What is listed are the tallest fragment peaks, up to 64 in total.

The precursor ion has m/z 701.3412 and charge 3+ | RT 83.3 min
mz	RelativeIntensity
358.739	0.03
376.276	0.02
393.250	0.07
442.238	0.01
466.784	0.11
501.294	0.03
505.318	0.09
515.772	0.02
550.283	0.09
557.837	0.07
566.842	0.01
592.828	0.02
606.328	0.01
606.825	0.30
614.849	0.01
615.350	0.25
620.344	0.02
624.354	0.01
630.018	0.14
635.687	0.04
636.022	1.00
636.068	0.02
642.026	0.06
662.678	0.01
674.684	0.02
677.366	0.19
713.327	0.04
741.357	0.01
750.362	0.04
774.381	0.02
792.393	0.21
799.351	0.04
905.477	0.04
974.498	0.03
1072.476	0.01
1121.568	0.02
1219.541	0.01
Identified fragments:
376.276 y1
505.318 y2
358.739 b2++
799.351 b8++
750.362 b8-H3PO4++
Leading candidate: [+229.1629]-K[+229.1629]ET[+79.9663]Y[+79.9663]NDDIEK[+229.1629] (prob. 0.90)
Calculated mass: 2100.9990 Da; Error: +1.3 ppm; Matched intensity: 7%; Protein: DNA-directed RNA polymerase (PF3D7_1125300, Q8IIB0); Observed mass: 2101.002 Da

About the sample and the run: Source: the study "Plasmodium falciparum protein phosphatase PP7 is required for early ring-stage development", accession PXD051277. This one is from Plasmodium falciparum 3D7. Recorded for this sample: strain: 3D7 DiCre PP7-HA:loxP; material: schizonts (saponin-lysed parasite pellet); medium: RPMI 1640 with Albumax II in human erythrocytes; extract: SMOAC phosphopeptide enrichment, basic reversed-phase fractionation; tmt channels: vehicle (DMSO) vs rapamycin-induced PP7 disruption, 5 each; fraction: fraction 4. Peptides were produced with trypsin as the protease. MS2 spectra: CID, acquired on Orbitrap Eclipse.